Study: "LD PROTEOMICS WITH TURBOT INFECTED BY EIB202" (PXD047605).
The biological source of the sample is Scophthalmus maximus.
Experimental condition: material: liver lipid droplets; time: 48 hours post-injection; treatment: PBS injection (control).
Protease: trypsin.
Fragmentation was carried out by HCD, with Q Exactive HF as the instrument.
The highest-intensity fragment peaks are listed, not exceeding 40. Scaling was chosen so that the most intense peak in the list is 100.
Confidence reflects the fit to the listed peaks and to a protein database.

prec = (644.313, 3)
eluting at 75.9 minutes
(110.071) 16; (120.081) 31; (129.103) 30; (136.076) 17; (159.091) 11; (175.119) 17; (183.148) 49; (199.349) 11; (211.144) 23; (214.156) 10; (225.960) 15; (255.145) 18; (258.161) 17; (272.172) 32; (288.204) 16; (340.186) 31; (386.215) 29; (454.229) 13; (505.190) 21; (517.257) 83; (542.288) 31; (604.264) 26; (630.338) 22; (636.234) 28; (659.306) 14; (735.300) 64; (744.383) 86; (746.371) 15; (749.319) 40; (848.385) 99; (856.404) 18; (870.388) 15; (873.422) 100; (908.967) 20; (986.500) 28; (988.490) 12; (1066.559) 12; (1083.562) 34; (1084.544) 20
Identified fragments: {"175.119": "y_1 +R", "272.172": "y_2 +P", "386.215": "y_3 +N", "517.257": "y_4 +M", "630.338": "y_5 +L", "744.383": "y_6 +N", "873.422": "y_7 +E", "986.500": "y_8 +I", "1083.562": "y_9 +P", "542.288": "y_9^2", "604.264": "b_5", "735.300": "b_6 +M", "848.385": "b_7 +I", "255.145": "y_2-NH3", "856.404": "y_7-NH3", "183.148": "int(IP-CO)", "211.144": "int(IP)", "340.186": "int(PIE)", "454.229": "int(PIEN)", "505.190": "int(PDEY)", "636.234": "int(PDEYM)", "749.319": "int(PDEYMI)", "136.076": "imm Y"}
Putative peptide: VPDEYMIPIENLMNPR
Reliability: 90%
Molecular formula: C85H135N21O26S2
Bond coverage: 11 of 15
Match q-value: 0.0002
Observed mass: 1929.917 Da
Order not shown by the fragments: V1-Y5